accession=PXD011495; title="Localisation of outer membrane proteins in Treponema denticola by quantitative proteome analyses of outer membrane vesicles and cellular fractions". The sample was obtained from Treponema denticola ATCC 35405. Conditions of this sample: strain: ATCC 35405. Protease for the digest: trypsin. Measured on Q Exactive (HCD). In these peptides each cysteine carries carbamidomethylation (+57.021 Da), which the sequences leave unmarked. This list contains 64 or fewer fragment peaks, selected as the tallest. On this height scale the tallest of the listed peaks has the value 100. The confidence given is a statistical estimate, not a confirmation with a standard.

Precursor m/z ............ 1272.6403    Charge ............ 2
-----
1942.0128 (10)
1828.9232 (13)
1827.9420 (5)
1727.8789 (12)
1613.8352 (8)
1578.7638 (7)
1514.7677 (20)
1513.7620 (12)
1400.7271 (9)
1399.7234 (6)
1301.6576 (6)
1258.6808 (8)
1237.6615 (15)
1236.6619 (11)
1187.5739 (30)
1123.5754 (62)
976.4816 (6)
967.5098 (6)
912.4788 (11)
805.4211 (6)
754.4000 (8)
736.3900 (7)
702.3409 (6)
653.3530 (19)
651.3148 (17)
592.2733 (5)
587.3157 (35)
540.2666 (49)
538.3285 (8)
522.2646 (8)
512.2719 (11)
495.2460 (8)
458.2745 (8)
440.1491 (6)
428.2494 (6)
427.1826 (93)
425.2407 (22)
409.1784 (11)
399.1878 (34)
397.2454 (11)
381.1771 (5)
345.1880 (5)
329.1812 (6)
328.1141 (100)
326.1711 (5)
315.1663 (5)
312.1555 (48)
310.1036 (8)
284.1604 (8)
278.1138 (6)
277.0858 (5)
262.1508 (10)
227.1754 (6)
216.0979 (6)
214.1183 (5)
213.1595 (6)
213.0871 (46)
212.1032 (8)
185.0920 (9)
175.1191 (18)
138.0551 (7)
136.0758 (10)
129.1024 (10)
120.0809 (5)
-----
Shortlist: {"DPDVILTNVNYIPNPIDEIM[+15.9949]SR": 0.99}
Modifications: oxidation on M20
Molecular formula: C111H178N28O38S
Monoisotopic mass: 2543.2578 Da
Precursor mass error: +3.3 ppm
Explained intensity: 83%
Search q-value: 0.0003
Taxon: Treponema denticola
Measured neutral mass: 2543.266 Da
Order taken from the database: D1-P2, N8-V9, N10-I12, P13-N14, P15-D17, E18-M20
Annotation: 175.1191 is y1 +R | 262.1508 is y2 +S | 651.3148 is y5 +EIM[+15.9949] | 976.4816 is y8 +PID | 1187.5739 is y10 +PN | 213.0871 is b2 +DP | 328.1141 is b3 +D | 427.1826 is b4 +V | 540.2666 is b5 +I | 653.3530 is b6 +L | 754.4000 is b7 +T | 967.5098 is b9 +NV | 345.1880 is y3-CH4SO | 458.2745 is y4-CH4SO | 587.3157 is y5-CH4SO | 702.3409 is y6-CH4SO | 912.4788 is y8-CH4SO | 1123.5754 is y10-CH4SO | 1236.6619 is y11-CH4SO | 1399.7234 is y12-CH4SO | 1513.7620 is y13-CH4SO | 310.1036 is b3-H2O | 736.3900 is b7-H2O | 185.0920 is a2 | 399.1878 is a4 | 512.2719 is a5 | 212.1032 is internal PN | 213.1595 is internal VI | 214.1183 is internal NV | 216.0979 is internal TN | 227.1754 is internal IL | 278.1138 is internal NY | 312.1555 is internal PDV | 315.1663 is internal TNV | 326.1711 is internal PID | 329.1812 is internal LTN | 425.2407 is internal PDVI | 428.2494 is internal LTNV | 136.0758 is imm. Y | 1237.6615 is y11-CH4SO isotope | 1400.7271 is y12-CH4SO isotope | 1514.7677 is y13-CH4SO isotope